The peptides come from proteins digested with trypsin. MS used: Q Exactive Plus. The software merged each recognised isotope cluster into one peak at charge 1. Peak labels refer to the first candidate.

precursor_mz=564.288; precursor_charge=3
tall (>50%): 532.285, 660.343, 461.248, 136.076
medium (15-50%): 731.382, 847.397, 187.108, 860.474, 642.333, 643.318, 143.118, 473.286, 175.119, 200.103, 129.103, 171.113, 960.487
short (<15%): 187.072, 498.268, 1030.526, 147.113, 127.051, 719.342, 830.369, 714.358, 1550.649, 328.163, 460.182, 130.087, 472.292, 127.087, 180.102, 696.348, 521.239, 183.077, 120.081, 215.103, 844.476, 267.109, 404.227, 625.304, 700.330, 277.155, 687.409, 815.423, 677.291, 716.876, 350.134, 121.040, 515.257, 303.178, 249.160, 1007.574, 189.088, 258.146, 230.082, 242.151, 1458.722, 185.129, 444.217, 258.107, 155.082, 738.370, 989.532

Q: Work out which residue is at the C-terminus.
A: R, arginine.

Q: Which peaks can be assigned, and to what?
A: y1+ +R = 175.119, y2+ +Q = 303.178, y3+ +T = 404.227, y4+ +G = 461.248, y5+ +A = 532.285, y6+ +Q = 660.343, y7+ +A = 731.382, y10+ +GEL = 1030.526, b2+ +AV = 171.113, b3+ +A = 242.151, b5+ +QQ = 498.268, b8+ +YGE = 847.397, b9+ +L = 960.487, y4-NH3+ = 444.217, y5-NH3+ = 515.257, y6-H2O+ = 642.333, y7-NH3+ = 714.358, b6-H2O+ = 643.318, b8-NH3+ = 830.369, a2+ = 143.118, LA internal = 185.129, GE internal = 187.072, AQ internal = 200.103, AQQ internal = 328.163, YGE internal = 350.134, Imm-Y = 136.076

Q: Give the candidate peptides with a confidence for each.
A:
* AVAQQYGELAQAGTQR | near certain, 99%

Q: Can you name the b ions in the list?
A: b2, b3, b5, b8 and b9.

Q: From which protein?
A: Bifunctional protein PutA (putA, A0A7H8UI82), residues 1158 to 1173.

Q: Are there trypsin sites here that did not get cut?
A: No missed cleavages.